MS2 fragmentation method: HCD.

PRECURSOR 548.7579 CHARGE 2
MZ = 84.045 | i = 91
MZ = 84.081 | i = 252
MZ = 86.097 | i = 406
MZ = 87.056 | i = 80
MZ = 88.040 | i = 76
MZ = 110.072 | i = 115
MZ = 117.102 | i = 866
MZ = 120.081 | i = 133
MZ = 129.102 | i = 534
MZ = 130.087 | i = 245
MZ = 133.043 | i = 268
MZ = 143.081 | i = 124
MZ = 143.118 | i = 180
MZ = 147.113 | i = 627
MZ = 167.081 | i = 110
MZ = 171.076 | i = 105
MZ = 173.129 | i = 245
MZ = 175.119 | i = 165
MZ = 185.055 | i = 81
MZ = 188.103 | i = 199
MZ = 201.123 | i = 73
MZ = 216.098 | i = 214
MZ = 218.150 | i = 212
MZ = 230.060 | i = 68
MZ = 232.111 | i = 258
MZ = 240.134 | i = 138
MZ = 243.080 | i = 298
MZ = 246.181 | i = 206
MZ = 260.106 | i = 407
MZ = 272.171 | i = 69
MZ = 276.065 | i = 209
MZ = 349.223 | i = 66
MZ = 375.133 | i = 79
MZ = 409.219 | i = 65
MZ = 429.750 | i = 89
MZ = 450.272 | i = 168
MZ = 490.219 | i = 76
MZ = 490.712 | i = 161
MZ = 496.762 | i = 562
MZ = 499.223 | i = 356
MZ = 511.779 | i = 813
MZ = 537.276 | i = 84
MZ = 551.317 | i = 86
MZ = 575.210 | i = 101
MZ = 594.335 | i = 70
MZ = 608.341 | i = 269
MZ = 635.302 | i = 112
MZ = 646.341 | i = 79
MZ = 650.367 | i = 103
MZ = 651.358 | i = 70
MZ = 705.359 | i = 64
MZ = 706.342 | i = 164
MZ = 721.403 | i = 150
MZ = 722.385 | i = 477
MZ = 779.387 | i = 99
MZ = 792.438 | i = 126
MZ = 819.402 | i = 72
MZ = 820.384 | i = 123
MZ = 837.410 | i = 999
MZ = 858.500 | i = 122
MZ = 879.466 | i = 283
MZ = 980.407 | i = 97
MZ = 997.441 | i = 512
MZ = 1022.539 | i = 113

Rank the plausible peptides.
VC[Carbamidomethyl]DNGTGFVK, 0.99

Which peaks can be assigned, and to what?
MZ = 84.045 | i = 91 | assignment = ?
MZ = 84.081 | i = 252 | assignment = immonium K-NH3
MZ = 86.097 | i = 406 | assignment = ?
MZ = 87.056 | i = 80 | assignment = immonium N
MZ = 88.040 | i = 76 | assignment = immonium D
MZ = 110.072 | i = 115 | assignment = ?
MZ = 117.102 | i = 866 | assignment = ?
MZ = 120.081 | i = 133 | assignment = immonium F
MZ = 129.102 | i = 534 | assignment = y1-H2O
MZ = 130.087 | i = 245 | assignment = y1-NH3
MZ = 133.043 | i = 268 | assignment = immonium C(cam)
MZ = 143.081 | i = 124 | assignment = ?
MZ = 143.118 | i = 180 | assignment = ?
MZ = 147.113 | i = 627 | assignment = y1
MZ = 167.081 | i = 110 | assignment = ?
MZ = 171.076 | i = 105 | assignment = ?
MZ = 173.129 | i = 245 | assignment = ?
MZ = 175.119 | i = 165 | assignment = ?
MZ = 185.055 | i = 81 | assignment = ?
MZ = 188.103 | i = 199 | assignment = ?
MZ = 201.123 | i = 73 | assignment = ?
MZ = 216.098 | i = 214 | assignment = int(GTG)
MZ = 218.150 | i = 212 | assignment = ?
MZ = 230.060 | i = 68 | assignment = ?
MZ = 232.111 | i = 258 | assignment = a2
MZ = 240.134 | i = 138 | assignment = ?
MZ = 243.080 | i = 298 | assignment = ?
MZ = 246.181 | i = 206 | assignment = y2
MZ = 260.106 | i = 407 | assignment = b2
MZ = 272.171 | i = 69 | assignment = ?
MZ = 276.065 | i = 209 | assignment = ?
MZ = 349.223 | i = 66 | assignment = ?
MZ = 375.133 | i = 79 | assignment = b3
MZ = 409.219 | i = 65 | assignment = ?
MZ = 429.750 | i = 89 | assignment = ?
MZ = 450.272 | i = 168 | assignment = y4
MZ = 490.219 | i = 76 | assignment = y9-H2O++
MZ = 490.712 | i = 161 | assignment = y9-NH3++
MZ = 496.762 | i = 562 | assignment = ?
MZ = 499.223 | i = 356 | assignment = y9++
MZ = 511.779 | i = 813 | assignment = ?
MZ = 537.276 | i = 84 | assignment = ?
MZ = 551.317 | i = 86 | assignment = y5
MZ = 575.210 | i = 101 | assignment = ?
MZ = 594.335 | i = 70 | assignment = ?
MZ = 608.341 | i = 269 | assignment = y6
MZ = 635.302 | i = 112 | assignment = ?
MZ = 646.341 | i = 79 | assignment = ?
MZ = 650.367 | i = 103 | assignment = ?
MZ = 651.358 | i = 70 | assignment = ?
MZ = 705.359 | i = 64 | assignment = y7-NH3
MZ = 706.342 | i = 164 | assignment = ?
MZ = 721.403 | i = 150 | assignment = ?
MZ = 722.385 | i = 477 | assignment = y7
MZ = 779.387 | i = 99 | assignment = ?
MZ = 792.438 | i = 126 | assignment = ?
MZ = 819.402 | i = 72 | assignment = y8-H2O
MZ = 820.384 | i = 123 | assignment = y8-NH3
MZ = 837.410 | i = 999 | assignment = y8
MZ = 858.500 | i = 122 | assignment = ?
MZ = 879.466 | i = 283 | assignment = ?
MZ = 980.407 | i = 97 | assignment = y9-NH3
MZ = 997.441 | i = 512 | assignment = y9
MZ = 1022.539 | i = 113 | assignment = ?

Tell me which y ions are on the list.
y1, y2, y4, y5, y6, y7, y8 and y9.